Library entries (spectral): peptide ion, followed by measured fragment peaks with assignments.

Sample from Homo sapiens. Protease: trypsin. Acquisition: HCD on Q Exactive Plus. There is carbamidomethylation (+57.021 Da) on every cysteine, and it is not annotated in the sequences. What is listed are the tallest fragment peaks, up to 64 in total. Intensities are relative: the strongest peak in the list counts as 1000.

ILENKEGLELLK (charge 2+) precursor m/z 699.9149
[120.081, 328] [129.103, 998][y1-H2O] [130.066, 87] [130.087, 422][y1-NH3] [136.076, 363]
[141.103, 141] [147.113, 696][y1] [157.097, 107] [159.092, 224] [169.097, 171]
[169.134, 156] [171.113, 106][internal GL] [173.129, 135] [175.119, 458] [183.113, 92]
[185.093, 149] [197.129, 119] [199.181, 1000][a2] [201.124, 150] [205.098, 120]
[213.087, 85] [215.140, 171][internal LE-CO] [217.082, 98] [226.119, 196] [227.176, 575][b2]
[240.135, 273][internal KE-H2O] [243.132, 303][internal LE] [244.165, 98] [246.157, 194] [248.161, 123]
[256.130, 94] [258.146, 108][internal KE] [260.197, 338][y2] [303.215, 124] [304.165, 143]
[337.152, 108] [356.220, 115][b3] [373.281, 177][y3] [385.174, 238] [395.232, 105]
[471.269, 438] [502.323, 92][y4] [522.310, 117][y9^2] [577.826, 207][y10-H2O^2] [586.832, 91][y10^2]
[643.373, 272][y11^2] [646.316, 147] [671.331, 89] [672.433, 255][y6] [680.791, 202]
[783.371, 123] [784.419, 120][b7] [801.477, 326][y7] [845.452, 122] [913.465, 92]
[929.568, 148][y8] [935.449, 87] [976.487, 155] [992.466, 271] [1009.533, 96][b9-NH3]
[1026.555, 238][b9] [1043.620, 209][y9] [1139.525, 317] [1172.647, 374][y10]
Probability correct: 0.99

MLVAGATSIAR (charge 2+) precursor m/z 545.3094
[120.081, 152] [127.087, 33] [129.066, 34][internal AG] [129.103, 329] [130.087, 79]
[136.076, 95] [141.102, 29] [143.118, 117][internal VA-CO] [147.113, 131] [155.082, 69]
[157.134, 47] [158.092, 48][y1-NH3] [159.077, 30] [159.092, 27] [159.113, 37]
[169.097, 27] [169.134, 82] [171.113, 94][internal VA] [172.116, 232] [173.130, 61][internal SI-CO]
[175.119, 338][y1] [183.150, 43] [185.092, 30] [185.165, 72][internal LV-CO] [187.144, 39]
[197.129, 127] [199.181, 187] [201.124, 64][internal SI] [213.160, 45][internal LV] [215.139, 38]
[217.137, 1000][a2] [226.119, 47] [227.176, 55] [228.134, 52][internal VAG] [234.146, 56]
[240.134, 41] [242.151, 27] [244.166, 35] [245.132, 632][b2] [272.173, 48]
[284.198, 51][internal LVA] [288.203, 36] [310.213, 25] [311.216, 34] [331.198, 56]
[344.201, 126][b3] [347.230, 37] [348.233, 66] [361.719, 35] [368.728, 27]
[369.225, 55] [410.246, 49] [446.275, 39][y4] [547.322, 97][y5] [618.359, 79][y6]
[675.380, 473][y7] [722.435, 48] [736.448, 61] [746.417, 645][y8] [819.493, 26]
[845.485, 442][y9] [847.452, 26] [864.508, 82] [958.574, 46][y10]
Probability correct: 0.99

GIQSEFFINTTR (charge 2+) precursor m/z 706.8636
[120.081, 1000][Imm-F] [129.103, 370] [130.087, 143] [136.076, 197] [143.118, 749][a2]
[147.113, 259] [155.081, 55] [158.092, 55][y1-NH3] [169.097, 60] [169.134, 68]
[171.076, 74] [171.113, 351][b2] [173.129, 64] [175.119, 330][y1] [177.102, 55]
[184.076, 84] [185.092, 64] [185.165, 68] [197.128, 55] [198.088, 196][internal QS-H2O]
[199.072, 90] [200.140, 124][internal IN-CO] [201.123, 107] [205.098, 56] [215.139, 60]
[216.098, 155][internal QS] [226.119, 60] [228.134, 84][internal IN] [242.149, 56][internal IQ] [261.157, 106]
[262.140, 55] [276.167, 91][y2] [295.145, 56][internal FF] [298.108, 128] [299.172, 171][b3]
[310.104, 62] [327.130, 99] [328.113, 78] [368.193, 58][b4-H2O] [374.240, 84]
[377.216, 111][y3] [447.182, 65] [474.238, 90] [475.178, 66] [491.258, 337][y4]
[530.332, 73] [543.820, 69] [604.344, 335][y5] [612.806, 175][y10-H2O^2] [659.370, 60]
[698.372, 99] [751.411, 470][y6] [898.479, 691][y7] [919.489, 145] [922.444, 63]
[1027.522, 275][y8] [1059.497, 59] [1093.554, 58] [1094.562, 59] [1096.549, 69][y9-H2O]
[1097.529, 59][y9-NH3] [1114.554, 625][y9] [1225.589, 121][y10-NH3] [1242.615, 118][y10]
Probability correct: 0.99